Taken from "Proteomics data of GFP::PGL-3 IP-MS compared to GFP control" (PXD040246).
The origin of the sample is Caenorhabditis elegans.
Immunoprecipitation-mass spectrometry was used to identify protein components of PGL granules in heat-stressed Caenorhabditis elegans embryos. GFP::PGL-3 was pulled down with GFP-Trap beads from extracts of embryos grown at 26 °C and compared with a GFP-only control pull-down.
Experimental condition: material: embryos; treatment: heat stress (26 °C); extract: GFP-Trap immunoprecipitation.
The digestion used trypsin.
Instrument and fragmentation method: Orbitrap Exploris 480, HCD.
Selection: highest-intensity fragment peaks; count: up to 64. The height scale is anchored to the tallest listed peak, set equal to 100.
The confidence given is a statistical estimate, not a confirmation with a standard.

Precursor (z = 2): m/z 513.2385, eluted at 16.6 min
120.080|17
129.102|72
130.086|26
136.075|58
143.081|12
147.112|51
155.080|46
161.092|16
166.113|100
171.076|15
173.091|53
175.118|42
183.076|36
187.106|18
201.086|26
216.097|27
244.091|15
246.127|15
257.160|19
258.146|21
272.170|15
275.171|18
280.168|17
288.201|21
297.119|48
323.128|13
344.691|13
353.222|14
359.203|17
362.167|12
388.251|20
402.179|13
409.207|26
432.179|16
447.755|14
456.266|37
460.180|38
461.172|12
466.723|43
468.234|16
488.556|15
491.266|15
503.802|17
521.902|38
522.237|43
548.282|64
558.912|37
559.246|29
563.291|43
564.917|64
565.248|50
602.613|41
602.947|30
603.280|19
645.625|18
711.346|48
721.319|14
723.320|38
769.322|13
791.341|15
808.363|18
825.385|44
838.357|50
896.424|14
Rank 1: EANYC(+57.02)LQK, 99%
Elemental formula: C43H68N12O15S
Theoretical neutral mass: 1024.4648 Da
Bond coverage: 7 of 7
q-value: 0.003
Taxon: Caenorhabditis elegans
Order not fixed by the main ion series: none
Fragment annotation: y1-H2O = 129.10; y1-NH3 = 130.09; imm. Y = 136.08; y1 = 147.11; a2 = 173.09; b2-H2O = 183.08; b2 = 201.09; y2-H2O = 257.16; y2-NH3 = 258.15; y2 = 275.17; b3-H2O = 297.12; y3 = 388.25; internal C(+57.02)LQ = 402.18; b4-H2O = 460.18; y4 = 548.28; y5 = 711.35; y6-NH3 = 808.36; y6 = 825.39; y7 = 896.42